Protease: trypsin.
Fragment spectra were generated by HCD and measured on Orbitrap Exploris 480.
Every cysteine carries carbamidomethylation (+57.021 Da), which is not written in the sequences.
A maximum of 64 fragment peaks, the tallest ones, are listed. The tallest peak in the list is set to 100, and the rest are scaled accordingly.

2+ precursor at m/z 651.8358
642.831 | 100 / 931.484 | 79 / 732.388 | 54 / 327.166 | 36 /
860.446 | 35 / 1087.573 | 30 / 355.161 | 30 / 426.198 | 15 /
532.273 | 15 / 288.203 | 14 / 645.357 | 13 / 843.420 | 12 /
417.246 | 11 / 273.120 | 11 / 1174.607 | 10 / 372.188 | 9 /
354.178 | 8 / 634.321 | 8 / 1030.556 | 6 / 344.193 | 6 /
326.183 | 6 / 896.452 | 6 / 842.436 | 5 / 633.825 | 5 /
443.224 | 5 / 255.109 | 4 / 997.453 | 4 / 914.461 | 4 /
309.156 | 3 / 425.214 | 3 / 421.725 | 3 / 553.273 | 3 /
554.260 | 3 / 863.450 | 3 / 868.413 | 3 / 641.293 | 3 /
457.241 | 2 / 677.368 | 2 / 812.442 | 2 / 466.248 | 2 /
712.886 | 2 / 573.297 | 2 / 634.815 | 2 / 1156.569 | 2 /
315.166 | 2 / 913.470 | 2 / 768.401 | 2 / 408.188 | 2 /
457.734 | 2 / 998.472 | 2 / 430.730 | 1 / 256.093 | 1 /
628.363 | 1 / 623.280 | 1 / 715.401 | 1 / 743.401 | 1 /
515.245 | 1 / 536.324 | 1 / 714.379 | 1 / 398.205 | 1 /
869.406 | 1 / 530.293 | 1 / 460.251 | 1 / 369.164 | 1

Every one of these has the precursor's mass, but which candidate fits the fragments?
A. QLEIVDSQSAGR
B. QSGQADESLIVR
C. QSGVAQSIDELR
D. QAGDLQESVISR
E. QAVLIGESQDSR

C.

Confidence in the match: very high, 99%
Annotation: 255.109: b3-H2O; 256.093: b3-NH3; 273.120: b3; 288.203: y2; 315.166: internal SGVA; 344.193: a4; 354.178: b4-H2O; 355.161: b4-NH3; 372.188: b4; 417.246: y3; 421.725: y7-H2O++; 425.214: b5-H2O; 426.198: b5-NH3; 430.730: y7++; 443.224: b5; 457.241: y8-H2O++; 457.734: y8-NH3++; 466.248: y8++; 515.245: y4-NH3; 532.273: y4; 553.273: b6-H2O; 554.260: b6-NH3; 641.293: b7-NH3; 642.831: p-H2O++; 645.357: y5; 714.379: y6-H2O; 732.388: y6; 842.436: y7-H2O; 843.420: y7-NH3; 860.446: y7; 868.413: b9-H2O; 869.406: b9-NH3; 913.470: y8-H2O; 914.461: y8-NH3; 931.484: y8; 997.453: b10-H2O; 1030.556: y9; 1087.573: y10; 1174.607: y11